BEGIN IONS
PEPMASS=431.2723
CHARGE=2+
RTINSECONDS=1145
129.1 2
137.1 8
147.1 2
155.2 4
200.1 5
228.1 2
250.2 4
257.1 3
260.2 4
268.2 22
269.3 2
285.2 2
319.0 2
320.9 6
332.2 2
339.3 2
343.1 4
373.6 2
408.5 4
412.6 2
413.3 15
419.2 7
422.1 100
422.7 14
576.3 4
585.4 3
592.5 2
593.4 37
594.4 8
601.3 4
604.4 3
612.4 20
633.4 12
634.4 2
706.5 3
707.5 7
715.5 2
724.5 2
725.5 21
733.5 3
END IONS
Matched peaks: y1-H2O (137.1) | y1 (155.2) | y2 (268.2) | y3 (339.3) | parent-H2O++ (422.1) | b6-H2O (576.3) | y6 (612.4) | y7 (725.5)
Best match: K(+8)LSGEAIK(+8)
Confidence in the match: 99%
Chemical formula: C25[13C]12H68N6[15N]4O12; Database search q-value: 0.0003; Protein: Glycine--tRNA ligase (glyQS, A6QHA8); Neutral mass: 860.530 Da; Order not fixed by the main ion series: S3-E5

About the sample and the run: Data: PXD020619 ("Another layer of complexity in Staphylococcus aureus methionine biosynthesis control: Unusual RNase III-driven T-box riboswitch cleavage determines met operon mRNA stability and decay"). This one is from Staphylococcus aureus subsp. aureus str. Newman. The protease used was trypsin. Precursor fragmentation: CID. Fragments were measured at unit resolution, so match them within 0.5 m/z.